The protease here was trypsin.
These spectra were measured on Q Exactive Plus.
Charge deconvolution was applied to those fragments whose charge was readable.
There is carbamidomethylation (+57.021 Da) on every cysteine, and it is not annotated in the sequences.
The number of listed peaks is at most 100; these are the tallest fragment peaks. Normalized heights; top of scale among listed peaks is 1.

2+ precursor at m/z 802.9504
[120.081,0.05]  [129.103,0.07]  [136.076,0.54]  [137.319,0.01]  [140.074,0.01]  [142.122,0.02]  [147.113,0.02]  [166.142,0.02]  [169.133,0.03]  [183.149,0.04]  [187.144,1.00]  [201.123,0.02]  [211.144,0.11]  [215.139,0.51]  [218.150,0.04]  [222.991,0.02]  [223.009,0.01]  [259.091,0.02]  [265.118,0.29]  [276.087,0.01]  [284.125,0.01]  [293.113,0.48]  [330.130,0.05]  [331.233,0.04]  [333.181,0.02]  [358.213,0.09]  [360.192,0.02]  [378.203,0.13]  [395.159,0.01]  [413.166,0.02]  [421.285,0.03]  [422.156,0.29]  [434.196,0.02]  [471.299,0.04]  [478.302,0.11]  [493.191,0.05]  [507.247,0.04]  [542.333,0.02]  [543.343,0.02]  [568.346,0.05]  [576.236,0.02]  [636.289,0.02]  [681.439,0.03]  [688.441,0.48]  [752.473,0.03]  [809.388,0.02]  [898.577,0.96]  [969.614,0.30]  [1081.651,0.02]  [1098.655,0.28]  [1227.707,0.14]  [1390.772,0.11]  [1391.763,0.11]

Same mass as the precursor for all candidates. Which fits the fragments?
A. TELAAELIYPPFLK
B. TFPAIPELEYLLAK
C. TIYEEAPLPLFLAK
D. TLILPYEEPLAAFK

Answer: C, TIYEEAPLPLFLAK.

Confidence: firm, 99%
Peak labels:
y1: 147.113
y2: 218.150
y3: 331.233
y4: 478.302
y6: 688.441
y8: 898.577
y9: 969.614
y10: 1098.655
y11: 1227.707
y12: 1390.772
b2: 215.139
b3: 378.203
b4: 507.247
b5: 636.289
y1-H2O: 129.103
y2-NH3: 201.123
b3-H2O: 360.192
a2: 187.144
PL-CO internal: 183.149
PL internal: 211.144
EE internal: 259.091
YE-CO internal: 265.118
YE internal: 293.113
EEA internal: 330.130
PLF internal: 358.213
PLPL internal: 421.285
YEE internal: 422.156
LPLF internal: 471.299
YEEA internal: 493.191
PLFLA internal: 542.333
PLPLF internal: 568.346
PLPLFL internal: 681.439
F immonium: 120.081
Y immonium: 136.076
y12 isotope: 1391.763